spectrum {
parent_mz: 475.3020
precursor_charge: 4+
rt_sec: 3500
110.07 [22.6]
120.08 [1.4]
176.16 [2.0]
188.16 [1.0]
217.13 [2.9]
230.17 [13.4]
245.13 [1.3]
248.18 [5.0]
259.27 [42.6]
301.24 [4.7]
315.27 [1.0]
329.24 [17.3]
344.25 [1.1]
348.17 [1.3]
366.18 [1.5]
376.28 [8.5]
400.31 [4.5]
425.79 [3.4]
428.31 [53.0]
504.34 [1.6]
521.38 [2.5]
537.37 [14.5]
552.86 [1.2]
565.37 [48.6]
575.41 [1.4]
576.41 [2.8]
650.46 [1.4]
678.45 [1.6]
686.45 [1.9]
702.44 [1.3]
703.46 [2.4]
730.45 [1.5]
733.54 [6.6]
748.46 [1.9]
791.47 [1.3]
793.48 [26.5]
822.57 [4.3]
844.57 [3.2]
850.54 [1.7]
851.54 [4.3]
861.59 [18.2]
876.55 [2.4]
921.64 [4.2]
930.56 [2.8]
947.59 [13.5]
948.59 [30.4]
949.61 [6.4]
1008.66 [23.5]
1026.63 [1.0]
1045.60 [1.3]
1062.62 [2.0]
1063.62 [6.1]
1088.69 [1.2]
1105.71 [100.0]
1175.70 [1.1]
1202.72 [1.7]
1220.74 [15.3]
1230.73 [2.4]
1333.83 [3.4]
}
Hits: {"[+229.1629]-VVHIDPFQK[+229.1629]K[+229.1629]": 0.99}
Precursor mass error: +1.6 ppm
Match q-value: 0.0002
Protein match: Putative sugar lactone lactonase YvrE (yvrE, O34940)
Position in protein: 216-225
Species: Bacillus subtilis
Observed mass: 1897.179 Da
Order taken from the database: none
Fragment assignments:
376.28  y1
733.54  y2
861.59  y3
1008.66  y4
1105.71  y5
1220.74  y6
1333.83  y7
329.24  b1
428.31  b2
565.37  b3
678.45  b4
793.48  b5
844.57  y3-NH3
1088.69  y5-NH3
1202.72  y6-H2O
301.24  a1
400.31  a2
537.37  a3
650.46  a4
217.13  PF-CO internal
245.13  PF internal
366.18  HID internal
730.45  PFQK[+229.1629] internal
110.07  imm. H
120.08  imm. F
230.17  intact tag

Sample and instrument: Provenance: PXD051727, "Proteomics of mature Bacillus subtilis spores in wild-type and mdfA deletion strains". The sample was taken from Bacillus subtilis PY79. The sample: strain: PY79; material: mature spores; extract: high pH reversed-phase peptide fraction; fraction: 7. Peptides were generated by digestion with trypsin. MS used: Orbitrap Fusion.